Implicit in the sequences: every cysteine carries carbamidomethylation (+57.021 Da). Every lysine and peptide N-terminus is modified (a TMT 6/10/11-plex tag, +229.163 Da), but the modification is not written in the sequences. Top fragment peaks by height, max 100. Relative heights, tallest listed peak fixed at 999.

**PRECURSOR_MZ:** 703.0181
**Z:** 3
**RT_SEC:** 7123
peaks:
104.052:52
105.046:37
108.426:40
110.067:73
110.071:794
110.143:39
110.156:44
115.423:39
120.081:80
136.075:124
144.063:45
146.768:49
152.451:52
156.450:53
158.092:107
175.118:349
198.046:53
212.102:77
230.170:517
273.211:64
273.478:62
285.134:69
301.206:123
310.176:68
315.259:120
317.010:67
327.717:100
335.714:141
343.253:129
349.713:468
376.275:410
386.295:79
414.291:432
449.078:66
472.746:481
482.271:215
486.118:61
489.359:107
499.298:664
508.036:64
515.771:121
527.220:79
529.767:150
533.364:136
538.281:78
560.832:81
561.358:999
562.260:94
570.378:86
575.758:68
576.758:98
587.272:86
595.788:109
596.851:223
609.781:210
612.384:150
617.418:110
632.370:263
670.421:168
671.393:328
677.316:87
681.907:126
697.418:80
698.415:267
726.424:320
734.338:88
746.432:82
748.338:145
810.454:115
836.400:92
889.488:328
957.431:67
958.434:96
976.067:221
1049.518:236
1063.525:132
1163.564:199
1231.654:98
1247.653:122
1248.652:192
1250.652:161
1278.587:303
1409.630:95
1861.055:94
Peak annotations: {"175.118": "y1 +R", "499.298": "y4 +PNI", "612.384": "y5 +I", "726.424": "y6 +N", "889.488": "y7 +Y", "1049.518": "y8 +C", "1163.564": "y9 +N", "1278.587": "y10 +D", "1409.630": "y11 +M", "301.206": "b1 +A", "414.291": "b2 +L", "561.358": "b3 +F", "698.415": "b4 +H", "349.713": "b4++", "472.746": "b6++ +MD", "529.767": "b7++ +N", "609.781": "b8++ +C", "748.338": "b10++ +YN", "158.092": "y1-NH3", "482.271": "y4-NH3", "273.211": "a1", "386.295": "a2", "533.364": "a3", "670.421": "a4", "212.102": "PN internal", "285.134": "FH internal", "104.052": "imm(M)", "110.071": "imm(H)", "120.081": "imm(F)", "136.075": "imm(Y)", "230.170": "tag ion"}
Proposed peptide: ALFHMDNCYNIPNIR, firm
Modifications: only the fixed ones
Molecular formula: C90[13C]4H144N25[15N]O25S2
Theoretical neutral mass: 2106.0342 Da
Error: -0.8 ppm
Explained intensity: 60%
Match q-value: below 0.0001
Protein: Xanthine dehydrogenase/oxidase (XDH, Q9MYW6)

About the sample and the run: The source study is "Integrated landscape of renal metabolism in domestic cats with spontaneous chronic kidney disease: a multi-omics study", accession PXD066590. This one is from Felis catus. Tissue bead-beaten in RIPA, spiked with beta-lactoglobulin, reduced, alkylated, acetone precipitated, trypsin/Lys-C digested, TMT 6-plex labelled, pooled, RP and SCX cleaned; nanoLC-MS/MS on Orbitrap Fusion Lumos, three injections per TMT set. Conditions of this sample: material: kidney cortex. The protease here was trypsin. Spectra from Orbitrap Fusion Lumos.